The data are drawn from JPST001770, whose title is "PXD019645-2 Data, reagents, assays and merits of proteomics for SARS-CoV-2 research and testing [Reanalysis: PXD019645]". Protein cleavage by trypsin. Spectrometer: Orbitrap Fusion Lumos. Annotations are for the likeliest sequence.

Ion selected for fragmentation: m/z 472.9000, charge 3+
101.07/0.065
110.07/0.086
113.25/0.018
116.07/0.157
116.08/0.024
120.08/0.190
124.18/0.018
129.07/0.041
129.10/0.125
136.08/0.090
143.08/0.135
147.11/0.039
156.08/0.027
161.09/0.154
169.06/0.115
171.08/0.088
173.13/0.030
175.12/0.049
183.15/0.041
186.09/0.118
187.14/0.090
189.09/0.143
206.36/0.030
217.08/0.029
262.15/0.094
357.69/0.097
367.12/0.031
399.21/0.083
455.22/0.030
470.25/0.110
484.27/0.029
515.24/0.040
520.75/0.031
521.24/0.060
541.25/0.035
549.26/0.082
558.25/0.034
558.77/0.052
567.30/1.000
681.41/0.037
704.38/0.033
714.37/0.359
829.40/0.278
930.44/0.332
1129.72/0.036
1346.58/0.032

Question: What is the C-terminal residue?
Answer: Arginine, written R.

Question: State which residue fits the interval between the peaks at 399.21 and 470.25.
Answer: Peak-to-peak difference 71.04; matches alanine (A), residue mass 71.04.

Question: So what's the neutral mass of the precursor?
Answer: Multiplying (m/z − 1.00728) by 3 gives a neutral mass of 1415.678 Da.

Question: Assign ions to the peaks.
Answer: 175.12: y1 +R | 262.15: y2 +S | 399.21: y3 +H | 470.25: y4 +A | 567.30: y5 +P | 714.37: y6 +F | 357.69: y6²⁺ | 829.40: y7 +D | 930.44: y8 +T | 189.09: b2 +ST | 520.75: y9-H2O²⁺ | 521.24: y9-NH3²⁺ | 549.26: y10-H2O²⁺ | 171.08: b2-H2O | 161.09: a2 | 186.09: int. GQ | 217.08: int. TD | 101.07: imm(Q) | 110.07: imm(H) | 120.08: imm(F)

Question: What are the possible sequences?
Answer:
1. STLGQTDFPAHSR	almost certain, 99%

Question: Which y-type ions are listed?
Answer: y1, y2, y3, y4, y5, y6, y7 and y8.

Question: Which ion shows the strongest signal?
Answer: m/z 567.30 is assigned as y5, that is, the last 5 residues (PAHSR), charge 1+.

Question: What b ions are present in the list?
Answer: b2.